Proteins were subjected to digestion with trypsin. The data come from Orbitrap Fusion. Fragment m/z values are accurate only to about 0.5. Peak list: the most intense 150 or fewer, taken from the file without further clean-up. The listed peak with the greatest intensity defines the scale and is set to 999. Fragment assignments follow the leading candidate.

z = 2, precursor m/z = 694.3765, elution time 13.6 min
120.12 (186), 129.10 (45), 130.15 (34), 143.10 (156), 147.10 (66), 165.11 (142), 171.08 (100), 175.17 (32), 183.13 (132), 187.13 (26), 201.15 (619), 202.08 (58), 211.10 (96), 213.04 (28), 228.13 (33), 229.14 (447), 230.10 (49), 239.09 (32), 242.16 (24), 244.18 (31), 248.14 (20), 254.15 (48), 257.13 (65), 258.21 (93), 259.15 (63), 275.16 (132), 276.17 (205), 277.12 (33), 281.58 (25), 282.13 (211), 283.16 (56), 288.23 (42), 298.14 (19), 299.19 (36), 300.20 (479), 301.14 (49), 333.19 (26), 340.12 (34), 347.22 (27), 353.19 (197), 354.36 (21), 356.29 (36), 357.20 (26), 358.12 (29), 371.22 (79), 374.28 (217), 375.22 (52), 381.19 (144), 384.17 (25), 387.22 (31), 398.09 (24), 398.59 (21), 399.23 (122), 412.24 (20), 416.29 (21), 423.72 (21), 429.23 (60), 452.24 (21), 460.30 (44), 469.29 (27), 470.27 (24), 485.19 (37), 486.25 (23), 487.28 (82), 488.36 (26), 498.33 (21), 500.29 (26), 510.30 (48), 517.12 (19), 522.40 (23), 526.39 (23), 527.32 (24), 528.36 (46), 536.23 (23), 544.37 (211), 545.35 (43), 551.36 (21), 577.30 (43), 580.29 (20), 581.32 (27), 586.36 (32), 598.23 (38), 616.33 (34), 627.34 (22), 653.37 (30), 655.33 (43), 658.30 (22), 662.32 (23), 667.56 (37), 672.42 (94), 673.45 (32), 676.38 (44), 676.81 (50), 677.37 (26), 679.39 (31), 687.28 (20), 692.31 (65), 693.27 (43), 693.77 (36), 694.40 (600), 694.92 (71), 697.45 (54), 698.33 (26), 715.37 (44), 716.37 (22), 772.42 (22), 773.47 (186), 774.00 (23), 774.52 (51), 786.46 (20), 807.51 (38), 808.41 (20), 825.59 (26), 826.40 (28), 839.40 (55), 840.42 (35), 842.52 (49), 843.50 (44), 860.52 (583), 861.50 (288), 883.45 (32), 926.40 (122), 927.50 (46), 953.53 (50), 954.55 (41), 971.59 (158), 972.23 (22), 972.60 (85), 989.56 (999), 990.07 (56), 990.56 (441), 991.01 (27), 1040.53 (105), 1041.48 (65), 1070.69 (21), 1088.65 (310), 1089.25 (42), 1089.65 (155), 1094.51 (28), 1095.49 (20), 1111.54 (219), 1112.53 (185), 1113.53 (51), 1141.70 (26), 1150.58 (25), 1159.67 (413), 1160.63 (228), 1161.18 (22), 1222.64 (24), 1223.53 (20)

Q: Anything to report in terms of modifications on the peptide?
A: None to report.

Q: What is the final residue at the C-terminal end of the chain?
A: The residue is lysine (K).

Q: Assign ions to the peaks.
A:
  147.10 y1 +K
  275.16 y2 +Q
  374.28 y3 +V
  487.28 y4 +L
  544.37 y5 +G
  672.42 y6 +Q
  773.47 y7 +T
  860.52 y8 +S
  989.56 y9 +E
  1088.65 y10 +V
  1159.67 y11 +A
  229.14 b2 +EV
  300.20 b3 +A
  399.23 b4 +V
  528.36 b5 +E
  129.10 y1-H2O
  258.21 y2-NH3
  356.29 y3-H2O
  469.29 y4-H2O
  526.39 y5-H2O
  527.32 y5-NH3
  842.52 y8-H2O
  971.59 y9-H2O
  1141.70 y11-H2O
  211.10 b2-H2O
  282.13 b3-H2O
  381.19 b4-H2O
  510.30 b5-H2O
  826.40 b8-H2O
  883.45 b9-H2O
  201.15 a2
  371.22 a4
  500.29 a5
  375.22 y3 M+1
  488.36 y4 M+1
  545.35 y5 M+1
  673.45 y6 M+1
  861.50 y8 M+1
  1160.63 y11 M+1

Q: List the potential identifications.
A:
1) EVAVESTQGLVQK (confident)

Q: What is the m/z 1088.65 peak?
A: For m/z 1088.65, the assignment is y10: the last 10 residues (VESTQGLVQK), charge 1+.

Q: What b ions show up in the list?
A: b2, b3, b4 and b5.